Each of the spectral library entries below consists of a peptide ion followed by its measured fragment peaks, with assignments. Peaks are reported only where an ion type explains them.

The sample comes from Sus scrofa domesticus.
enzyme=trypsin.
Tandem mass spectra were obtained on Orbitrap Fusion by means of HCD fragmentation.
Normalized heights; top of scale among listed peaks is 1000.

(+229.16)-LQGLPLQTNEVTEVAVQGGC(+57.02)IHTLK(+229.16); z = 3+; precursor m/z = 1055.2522
110.071|71 imm(H)
216.098|55 internal-TN
226.082|37 internal-NE-H2O
230.170|333 tag ion
231.097|55 internal-TE
244.093|62 internal-NE
312.155|39 internal-EVT-H2O
315.259|50 a1
330.165|54 internal-EVT
339.203|149 internal-PLQ
343.254|99 b1
345.141|97 internal-TNE
355.232|40 y4-H2O^2
376.275|250 y1
444.209|37 internal-TNEV
471.313|119 b2
489.360|170 y2
528.334|208 b3
557.815|49 y8^2
590.407|272 y3
612.839|46 y9-H2O^2
613.334|55 y9-NH3^2
613.423|210 a4
621.845|41 y9^2
641.418|1000 b4
662.377|443 y10-H2O^2
671.377|36 y10^2
683.335|106 internal-PLQTNE
727.466|259 y4
738.468|43 b5
823.558|38 a6
840.549|65 y5
851.554|288 b6
979.613|278 b7
1057.599|67 y7
1080.658|104 b8
1114.622|160 y8
1194.697|45 b9
1225.658|76 y9-NH3
1242.683|90 y9
1323.744|63 b10
1341.748|59 y10
1412.784|60 y11
Certainty: 99%

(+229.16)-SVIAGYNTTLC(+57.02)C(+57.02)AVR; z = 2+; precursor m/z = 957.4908
133.043|65 imm(C(cam))
136.075|36 imm(Y)
175.118|408 y1
230.170|678 tag ion
257.160|49 y2-NH3
289.207|170 a1
317.202|737 b1
331.142|52 internal-C(+57.02)AV
345.224|57 y3
388.275|462 a2
392.105|83 internal-C(+57.02)C(+57.02)A
398.260|102 b2-H2O
416.270|1000 b2
491.172|52 internal-C(+57.02)C(+57.02)AV
501.359|197 a3
529.354|670 b3
600.391|356 b4
648.258|70 y5-NH3
657.413|307 b5
792.479|98 a6
820.476|133 b6
879.415|85 y7
934.512|111 b7
948.491|56 prec-H2O^2
948.983|140 prec-NH3^2
980.457|98 y8
1094.504|101 y9
1136.602|89 b9
1314.588|247 y11
1385.624|228 y12
1498.719|72 y13
Certainty: 99%

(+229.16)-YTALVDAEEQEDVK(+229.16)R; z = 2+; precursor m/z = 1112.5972
175.119|270 y1
230.170|1000 tag ion
365.239|291 a1
393.234|552 b1
466.287|85 a2
476.268|42 b2-H2O
494.281|386 b2
515.352|44 y2-NH3
532.377|67 y2
537.323|128 a3
547.309|106 b3-H2O
565.318|678 b3
614.418|73 y3-NH3
631.444|633 y3
650.406|104 a4
666.851|239 y9^2
678.401|547 b4
729.443|82 y4-NH3
746.472|190 y4
749.477|38 a5
777.470|277 b5
875.516|57 y5
892.496|556 b6
916.478|48 y14^2
963.537|58 b7
986.549|52 y6-NH3
1003.569|127 y6
1025.538|54 b14^2
1103.588|146 prec-H2O^2
1104.084|295 prec-NH3^2
1115.598|41 y7-NH3
1132.613|146 y7
1221.617|62 b9
1332.692|284 y9
1447.716|116 y10
1546.778|52 y11
1593.743|38 b12
Certainty: 99%

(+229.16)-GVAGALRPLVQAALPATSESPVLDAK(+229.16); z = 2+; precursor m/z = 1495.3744
230.170|403 tag ion
287.191|30 b1
310.211|22 internal-PLV
358.266|43 a2
376.275|299 y1
386.260|59 b2
447.312|1000 y2
457.296|33 b3
514.317|33 b4
562.338|201 y3
585.354|72 b5
675.423|148 y4
698.437|34 b6
717.442|28 b13^2
717.941|32 b13^2 M+1
773.986|59 b14^2
774.485|79 y5
837.512|70 b7-NH3
854.541|74 b7
871.543|147 y6
958.575|72 y7
1051.096|32 b20-H2O^2
1486.854|30 prec-NH3^2
Certainty: 99%